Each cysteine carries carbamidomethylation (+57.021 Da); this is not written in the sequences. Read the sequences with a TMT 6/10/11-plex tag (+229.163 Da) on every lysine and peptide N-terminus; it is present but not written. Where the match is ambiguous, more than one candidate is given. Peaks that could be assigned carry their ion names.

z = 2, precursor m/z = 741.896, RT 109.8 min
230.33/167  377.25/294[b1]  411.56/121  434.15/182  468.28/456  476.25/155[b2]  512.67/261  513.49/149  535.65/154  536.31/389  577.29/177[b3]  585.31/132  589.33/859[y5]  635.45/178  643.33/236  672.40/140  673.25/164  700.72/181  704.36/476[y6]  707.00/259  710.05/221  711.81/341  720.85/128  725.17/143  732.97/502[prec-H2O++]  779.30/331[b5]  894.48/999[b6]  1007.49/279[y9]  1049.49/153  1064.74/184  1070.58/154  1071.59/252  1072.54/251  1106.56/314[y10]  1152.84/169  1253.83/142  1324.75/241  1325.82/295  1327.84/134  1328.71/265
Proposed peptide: FVTSDDVAMLR
Reliability: 99%
Calculated mass: 1481.7751 Da | Matched intensity: 41% | Cleavages seen: 5 of 10 | Protein match: RNA helicase (PAPYR_2619, A0ABQ8UPS0) | Location: 377-387 | Precursor neutral mass: 1481.777 Da | Peptide ends: one end was not made by the enzyme | Residues whose order the peaks leave open: S4-D5, V7-R11

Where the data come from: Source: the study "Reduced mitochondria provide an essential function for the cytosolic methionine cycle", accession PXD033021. Derived from Paratrimastix pyriformis. The sample: material: cells; tmt channels: differential centrifugation subcellular fractions (LOPIT). Protease for the digest: trypsin. Instrument: Orbitrap Fusion; fragmentation: CID. Low-resolution MS/MS; allow 0.5 m/z on fragment masses.